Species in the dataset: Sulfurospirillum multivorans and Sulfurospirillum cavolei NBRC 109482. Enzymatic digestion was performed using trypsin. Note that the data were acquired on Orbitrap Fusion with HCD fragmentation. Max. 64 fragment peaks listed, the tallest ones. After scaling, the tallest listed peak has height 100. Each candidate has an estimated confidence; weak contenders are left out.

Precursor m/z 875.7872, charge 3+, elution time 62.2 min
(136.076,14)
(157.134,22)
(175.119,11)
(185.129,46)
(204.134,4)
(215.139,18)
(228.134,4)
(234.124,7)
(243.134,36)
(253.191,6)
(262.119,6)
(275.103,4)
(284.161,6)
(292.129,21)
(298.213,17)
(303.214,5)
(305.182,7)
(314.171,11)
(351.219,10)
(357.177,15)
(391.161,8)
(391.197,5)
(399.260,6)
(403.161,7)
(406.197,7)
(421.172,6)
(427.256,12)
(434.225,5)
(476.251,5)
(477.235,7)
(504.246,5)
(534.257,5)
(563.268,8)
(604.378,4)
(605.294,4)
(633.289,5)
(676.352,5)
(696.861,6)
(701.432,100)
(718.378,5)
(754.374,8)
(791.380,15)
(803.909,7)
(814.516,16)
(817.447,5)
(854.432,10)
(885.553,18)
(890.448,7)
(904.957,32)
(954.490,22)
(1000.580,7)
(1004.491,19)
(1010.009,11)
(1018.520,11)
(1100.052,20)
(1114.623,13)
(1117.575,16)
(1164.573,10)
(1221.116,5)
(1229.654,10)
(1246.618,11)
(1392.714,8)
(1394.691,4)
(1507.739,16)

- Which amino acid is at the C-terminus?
  R (arginine).

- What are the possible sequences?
  1. LALEYQVTTVDYDNDALPSTLKR, probability 99%

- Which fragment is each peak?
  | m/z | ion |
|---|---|
| 136.076 | imm(Y) |
| 157.134 | a2 |
| 175.119 | y1 |
| 185.129 | b2 |
| 215.139 | TL internal |
| 228.134 | QV internal |
| 243.134 | LE internal |
| 292.129 | YQ internal |
| 298.213 | b3 |
| 303.214 | y2 |
| 314.171 | ALE internal |
| 351.219 | y6²⁺ |
| 391.197 | YQV internal |
| 399.260 | a4 |
| 403.161 | EYQ-H2O internal |
| 406.197 | LEY internal |
| 421.172 | EYQ internal |
| 427.256 | b4 |
| 477.235 | ALEY internal |
| 534.257 | LEYQ internal |
| 604.378 | y5 |
| 696.861 | y12²⁺ |
| 701.432 | y6 |
| 718.378 | b6 |
| 754.374 | y13²⁺ |
| 803.909 | y14²⁺ |
| 814.516 | y7 |
| 817.447 | b7 |
| 854.432 | y15²⁺ |
| 885.553 | y8 |
| 904.957 | y16²⁺ |
| 954.490 | y17²⁺ |
| 1000.580 | y9 |
| 1010.009 | y18-NH3²⁺ |
| 1018.520 | y18²⁺ |
| 1100.052 | y19²⁺ |
| 1114.623 | y10 |
| 1164.573 | y20²⁺ |
| 1221.116 | y21²⁺ |
| 1229.654 | y11 |
| 1392.714 | y12 |
| 1507.739 | y13 |